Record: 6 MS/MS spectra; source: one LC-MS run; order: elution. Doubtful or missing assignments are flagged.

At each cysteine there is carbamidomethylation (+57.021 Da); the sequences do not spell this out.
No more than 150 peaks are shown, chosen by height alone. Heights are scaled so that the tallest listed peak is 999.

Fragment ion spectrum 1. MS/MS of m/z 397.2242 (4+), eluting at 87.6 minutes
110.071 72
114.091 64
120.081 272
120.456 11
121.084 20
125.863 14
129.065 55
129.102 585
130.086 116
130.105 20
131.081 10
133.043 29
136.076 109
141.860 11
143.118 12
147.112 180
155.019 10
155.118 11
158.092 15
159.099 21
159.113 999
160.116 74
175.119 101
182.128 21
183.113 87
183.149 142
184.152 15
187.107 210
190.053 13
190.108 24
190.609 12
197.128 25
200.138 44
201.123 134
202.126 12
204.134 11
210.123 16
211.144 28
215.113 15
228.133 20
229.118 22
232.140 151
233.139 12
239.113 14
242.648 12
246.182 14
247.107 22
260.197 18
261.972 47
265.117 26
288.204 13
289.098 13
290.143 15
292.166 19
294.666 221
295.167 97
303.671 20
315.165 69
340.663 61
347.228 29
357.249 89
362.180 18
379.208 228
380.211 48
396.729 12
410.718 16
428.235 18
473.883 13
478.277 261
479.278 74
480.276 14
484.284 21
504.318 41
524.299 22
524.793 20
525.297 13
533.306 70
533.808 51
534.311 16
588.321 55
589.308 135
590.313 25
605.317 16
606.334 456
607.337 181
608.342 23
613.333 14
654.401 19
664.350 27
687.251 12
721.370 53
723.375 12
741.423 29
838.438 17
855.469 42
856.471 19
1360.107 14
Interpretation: VEYKPLNSGLHTVK with an M+1 precursor (firm, 99%)
Peak annotations:
- y(1)-H2O, 129.10
- y(1), 147.11
- a(2), 201.12
- y(1)-NH3, 130.09
- Imm-Y, 136.08
- Imm-H, 110.07
- y(10) 2+, 533.31
- y(10) 2+ M+1, 533.81
- y(8), 855.47
- y(3), 347.23
- y(7), 741.42
- b(2), 229.12
- y(10)-H2O 2+, 524.30
- y(4), 484.28
- y(1)-H2O M+1, 130.11
- y(10)-NH3 2+, 524.79
- y(8) M+1, 856.47
- y(6), 654.40
- y(8) 2+, 428.24
- y(8)-NH3, 838.44
- y(10) 2+ M+2, 534.31
- y(2), 246.18
- y(10)-NH3 2+ M+1, 525.30
- a(2) M+1, 202.13
- y(4) 2+, 242.65

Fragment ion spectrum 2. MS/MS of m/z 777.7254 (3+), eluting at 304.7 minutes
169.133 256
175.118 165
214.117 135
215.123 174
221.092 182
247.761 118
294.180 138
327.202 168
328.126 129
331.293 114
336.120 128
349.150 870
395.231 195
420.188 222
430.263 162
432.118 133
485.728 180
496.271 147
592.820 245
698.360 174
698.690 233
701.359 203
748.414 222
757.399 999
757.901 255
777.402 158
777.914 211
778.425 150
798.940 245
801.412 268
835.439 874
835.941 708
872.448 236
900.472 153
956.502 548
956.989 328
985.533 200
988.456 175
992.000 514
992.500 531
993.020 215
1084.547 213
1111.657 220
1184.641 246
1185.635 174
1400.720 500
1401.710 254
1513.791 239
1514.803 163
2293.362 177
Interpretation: YGQANQGVITDGFN(deam)KLQTTFK (fair, 80%); or YGQANQGVITDGFNKLQ(deam)TTFK (speculative, 10%)
Localization is not certain.
Peak annotations under the best match:
- y(13) 2+, 757.40
- y(15) 2+, 835.44
- b(3), 349.15
- y(15) 2+ M+1, 835.94
- y(17) 2+, 956.50
- y(18) 2+ M+1, 992.50
- y(18) 2+, 992.00
- y(12), 1400.72
- y(13) 2+ M+1, 757.90
- y(10), 1184.64
- y(10) 2+, 592.82
- y(13), 1513.79
- b(4), 420.19
- y(20) 2+, 1084.55
- y(3), 395.23
- b(2), 221.09
- y(10) M+1, 1185.64
- y(13) M+1, 1514.80
- y(4), 496.27
- y(2), 294.18

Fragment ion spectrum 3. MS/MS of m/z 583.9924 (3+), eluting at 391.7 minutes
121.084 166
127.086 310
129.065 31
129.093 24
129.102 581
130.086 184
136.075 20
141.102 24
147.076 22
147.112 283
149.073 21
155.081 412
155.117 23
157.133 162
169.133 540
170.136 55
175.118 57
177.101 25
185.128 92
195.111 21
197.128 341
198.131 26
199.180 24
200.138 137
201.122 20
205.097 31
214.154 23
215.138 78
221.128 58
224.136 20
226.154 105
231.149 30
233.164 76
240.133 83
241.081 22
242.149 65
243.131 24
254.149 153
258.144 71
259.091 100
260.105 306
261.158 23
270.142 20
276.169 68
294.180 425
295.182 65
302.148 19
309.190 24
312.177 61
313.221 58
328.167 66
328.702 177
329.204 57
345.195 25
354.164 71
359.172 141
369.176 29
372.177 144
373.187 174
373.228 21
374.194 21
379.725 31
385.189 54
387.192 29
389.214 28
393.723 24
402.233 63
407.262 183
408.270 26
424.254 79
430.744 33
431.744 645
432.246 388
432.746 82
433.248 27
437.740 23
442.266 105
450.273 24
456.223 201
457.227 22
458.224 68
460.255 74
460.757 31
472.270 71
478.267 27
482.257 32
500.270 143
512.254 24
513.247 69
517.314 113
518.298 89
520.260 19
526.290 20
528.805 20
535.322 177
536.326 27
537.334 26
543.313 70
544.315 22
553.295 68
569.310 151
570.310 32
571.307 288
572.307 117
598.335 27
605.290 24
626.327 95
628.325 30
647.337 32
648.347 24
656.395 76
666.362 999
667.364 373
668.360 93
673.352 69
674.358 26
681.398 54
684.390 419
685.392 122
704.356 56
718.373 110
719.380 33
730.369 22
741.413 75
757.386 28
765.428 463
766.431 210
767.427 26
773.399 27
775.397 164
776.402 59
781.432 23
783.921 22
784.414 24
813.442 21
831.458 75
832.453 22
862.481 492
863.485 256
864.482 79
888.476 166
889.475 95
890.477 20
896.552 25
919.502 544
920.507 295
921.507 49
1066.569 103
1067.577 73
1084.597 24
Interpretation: FAKEEILGPVMQIFK (fair, 75%); or anything else (speculative, 25%)
Peak annotations:
- y(5), 666.36
- y(7) 2+, 431.74
- y(1)-H2O, 129.10
- y(8), 919.50
- y(7), 862.48
- y(6), 765.43
- y(2), 294.18
- y(7) 2+ M+1, 432.25
- y(5) M+1, 667.36
- y(8) M+1, 920.51
- y(1), 147.11
- y(7) M+1, 863.49
- y(6) M+1, 766.43
- internal PVMQ, 456.22
- y(1)-NH3, 130.09
- y(3), 407.26
- y(4), 535.32
- internal MQI, 373.19
- b(8), 888.48
- internal GPV, 254.15
- internal PVMQI, 569.31
- internal EEI, 372.18
- internal KEEI, 500.27
- internal VMQ, 359.17
- y(4)-H2O, 517.31
- b(6), 718.37
- b(8) M+1, 889.48
- y(4)-NH3, 518.30
- y(7) 2+ M+2, 432.75
- y(7) M+2, 864.48
- b(7), 831.46
- y(8) 2+, 460.26
- internal EEI-H2O, 354.16
- internal AKEE, 458.22
- y(2)-H2O, 276.17
- internal PVM, 328.17
- y(2) M+1, 295.18
- internal GPVM, 385.19
- y(8) M+2, 921.51
- b(6) M+1, 719.38
- internal PVMQI M+1, 570.31
- y(8) 2+ M+1, 460.76
- internal QIF, 389.21
- y(4) M+1, 536.33
- y(7) 2+ M+3, 433.25
- b(5), 605.29
- b(10), 1084.60
- internal PVMQ M+1, 457.23
- b(7)-H2O, 813.44
- internal MQI M+1, 374.19
- b(8) M+2, 890.48
- internal MQIF, 520.26

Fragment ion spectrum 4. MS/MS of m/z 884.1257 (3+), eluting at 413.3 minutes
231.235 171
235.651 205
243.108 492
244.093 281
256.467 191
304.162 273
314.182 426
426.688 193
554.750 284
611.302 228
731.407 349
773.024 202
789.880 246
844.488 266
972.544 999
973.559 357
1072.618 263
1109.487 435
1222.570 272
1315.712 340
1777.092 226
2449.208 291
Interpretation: KGFTDDMLAELLNEVQLTNLVER with an M+2 precursor (good, 85%); or KGFTDDMLAELLN(deam)EVQLTNLVER with an M+1 precursor (speculative, 5%)
Either deamidation, or the instrument picked a heavier isotope.
Peak annotations under the best match:
- y(8), 972.54
- y(6), 731.41
- b(10) 2+, 554.75
- y(2), 304.16
- y(7), 844.49
- b(11) 2+, 611.30

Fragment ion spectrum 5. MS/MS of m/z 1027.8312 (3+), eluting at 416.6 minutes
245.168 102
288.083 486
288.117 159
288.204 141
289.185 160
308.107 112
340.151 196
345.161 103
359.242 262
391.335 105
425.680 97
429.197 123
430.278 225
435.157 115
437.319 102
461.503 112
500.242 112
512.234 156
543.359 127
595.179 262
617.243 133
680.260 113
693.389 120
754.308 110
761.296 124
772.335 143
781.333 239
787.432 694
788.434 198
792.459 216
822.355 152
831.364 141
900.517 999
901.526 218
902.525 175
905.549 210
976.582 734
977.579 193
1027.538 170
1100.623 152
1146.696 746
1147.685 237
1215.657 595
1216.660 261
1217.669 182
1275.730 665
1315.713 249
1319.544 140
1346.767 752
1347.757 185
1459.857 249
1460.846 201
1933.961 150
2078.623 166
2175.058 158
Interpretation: GAAETFEMILRILKTHQGM(ox)DYFDYSK with an M+1 precursor (speculative, 25%); or GAAETFEM(ox)ILRILKTHQGMDYFDYSK with an M+1 precursor (speculative, 5%); or anything else (fair, 70%)
Localization is not certain.
Peak annotations under the best match:
- b(14) 2+, 787.43
- y(4), 512.23
- y(6), 822.36
- y(12) 2+, 754.31

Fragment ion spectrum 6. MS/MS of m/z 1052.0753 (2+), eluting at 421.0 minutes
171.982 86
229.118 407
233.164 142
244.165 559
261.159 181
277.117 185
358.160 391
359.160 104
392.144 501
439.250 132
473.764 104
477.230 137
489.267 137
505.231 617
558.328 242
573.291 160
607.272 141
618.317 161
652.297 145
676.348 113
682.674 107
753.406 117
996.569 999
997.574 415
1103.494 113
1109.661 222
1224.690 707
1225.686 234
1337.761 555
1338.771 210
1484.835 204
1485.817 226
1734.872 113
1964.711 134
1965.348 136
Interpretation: LDEFLFLDLPDIISQVPK with an M+1 precursor (firm, 99%)
Peak annotations:
- y(9), 996.57
- y(11), 1224.69
- b(4), 505.23
- y(2), 244.17
- y(12), 1337.76
- internal DEF, 392.14
- y(9) M+1, 997.57
- b(2), 229.12
- b(3), 358.16
- y(5), 558.33
- y(11) M+1, 1225.69
- y(10), 1109.66
- y(12) M+1, 1338.77
- y(13), 1484.84
- internal EF, 277.12
- internal FL, 261.16
- b(5), 618.32
- internal FL-CO, 233.16
- internal LFLD, 489.27
- b(3) M+1, 359.16

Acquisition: Source organism: Trichoplax sp. H2. The sample: material: whole animals. For digestion, trypsin was used. For these measurements the instrument was Q Exactive and fragmentation was done by HCD.